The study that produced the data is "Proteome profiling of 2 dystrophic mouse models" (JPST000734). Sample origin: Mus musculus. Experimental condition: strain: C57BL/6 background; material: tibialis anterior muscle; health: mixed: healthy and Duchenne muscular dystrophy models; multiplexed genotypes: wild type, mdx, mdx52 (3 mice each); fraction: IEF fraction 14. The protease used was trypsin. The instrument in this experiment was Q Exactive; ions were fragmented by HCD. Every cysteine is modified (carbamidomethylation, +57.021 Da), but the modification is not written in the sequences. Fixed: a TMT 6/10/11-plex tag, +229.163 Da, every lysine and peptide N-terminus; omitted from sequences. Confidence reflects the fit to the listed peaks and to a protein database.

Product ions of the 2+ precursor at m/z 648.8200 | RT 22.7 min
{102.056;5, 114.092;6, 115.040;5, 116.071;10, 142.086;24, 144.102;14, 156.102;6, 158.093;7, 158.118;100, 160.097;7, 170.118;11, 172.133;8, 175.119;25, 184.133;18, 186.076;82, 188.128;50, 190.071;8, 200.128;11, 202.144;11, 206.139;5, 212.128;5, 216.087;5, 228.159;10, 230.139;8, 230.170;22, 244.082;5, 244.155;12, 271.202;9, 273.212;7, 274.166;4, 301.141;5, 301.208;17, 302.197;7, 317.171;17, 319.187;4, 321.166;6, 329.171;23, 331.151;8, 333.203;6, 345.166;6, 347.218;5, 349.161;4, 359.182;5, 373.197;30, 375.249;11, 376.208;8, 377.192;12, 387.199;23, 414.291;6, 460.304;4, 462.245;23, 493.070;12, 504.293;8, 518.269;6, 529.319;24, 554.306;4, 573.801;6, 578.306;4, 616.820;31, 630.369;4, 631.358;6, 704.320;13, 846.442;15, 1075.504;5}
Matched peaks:
E immonium 102.056
y1-NH3 158.093
y1 175.119
cleaved tag 230.170
a1 273.212
b1 301.208
y3-CH4SO 387.199
b2 414.291
b3 529.319
parent-CH4SO++ 616.820
b4 630.369
y6-CH4SO 704.320
b6 846.442
Peptide matches: {"ALDTTDM(ox)ER": "strong, 90%"}
Modifications: oxidation on M7
Elemental formula: C49[13C]4H90N13[15N]O21S
Calculated monoisotopic mass: 1295.6230 Da
Precursor error: +1.9 ppm
Bonds covered: 6 of 8
Neutral mass: 1295.625 Da